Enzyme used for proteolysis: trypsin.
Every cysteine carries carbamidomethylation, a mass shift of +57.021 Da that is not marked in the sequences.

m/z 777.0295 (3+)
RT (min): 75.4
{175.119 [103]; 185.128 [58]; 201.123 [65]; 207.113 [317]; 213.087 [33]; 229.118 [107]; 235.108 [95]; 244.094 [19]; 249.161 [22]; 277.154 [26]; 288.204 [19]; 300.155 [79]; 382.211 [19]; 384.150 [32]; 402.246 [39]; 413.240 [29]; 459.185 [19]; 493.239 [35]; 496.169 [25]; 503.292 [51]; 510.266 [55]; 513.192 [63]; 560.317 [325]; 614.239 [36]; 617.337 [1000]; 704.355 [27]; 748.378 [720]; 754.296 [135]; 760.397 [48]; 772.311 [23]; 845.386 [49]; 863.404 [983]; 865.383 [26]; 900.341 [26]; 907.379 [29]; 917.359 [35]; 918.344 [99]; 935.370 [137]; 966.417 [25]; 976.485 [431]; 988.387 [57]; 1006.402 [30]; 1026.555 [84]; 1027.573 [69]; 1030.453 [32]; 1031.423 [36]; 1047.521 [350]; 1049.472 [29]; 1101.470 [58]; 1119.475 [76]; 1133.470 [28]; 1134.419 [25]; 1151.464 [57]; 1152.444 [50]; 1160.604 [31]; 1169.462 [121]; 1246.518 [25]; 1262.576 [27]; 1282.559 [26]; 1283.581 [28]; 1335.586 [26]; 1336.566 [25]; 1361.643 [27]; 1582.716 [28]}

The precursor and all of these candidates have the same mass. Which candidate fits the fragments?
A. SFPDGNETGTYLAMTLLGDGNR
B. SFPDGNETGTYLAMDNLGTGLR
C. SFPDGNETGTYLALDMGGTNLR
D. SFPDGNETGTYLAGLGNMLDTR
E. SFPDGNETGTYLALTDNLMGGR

C, that is, SFPDGNETGTYLALDMGGTNLR. Matching the b and y ions to the spectrum gives 8 for A, 10 for B, 15 for C, 8 for D and 9 for E.

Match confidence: almost certain, 99%
Identified fragments: y1 = 175.119, int LA = 185.128, int LD-28 = 201.123, a2 = 207.113, int PD = 213.087, int LD = 229.118, b2 = 235.108, int NE = 244.094, int YL-28 = 249.161, int YL = 277.154, y2 = 288.204, int ALD = 300.155, int PDGN = 384.150, y3 = 402.246, int LALD = 413.240, y4 = 503.292, int PDGNE = 513.192, y5 = 560.317, int PDGNET = 614.239, y6 = 617.337, y13-17(2+) = 704.355, y7 = 748.378, y8-18 = 845.386, y8 = 863.404, y9 = 976.485, b10-18 = 988.387, b10 = 1006.402, y10 = 1047.521, b11-18 = 1151.464, b11-17 = 1152.444, y11 = 1160.604, b11 = 1169.462, b12 = 1282.559, b13-18 = 1335.586, b13-17 = 1336.566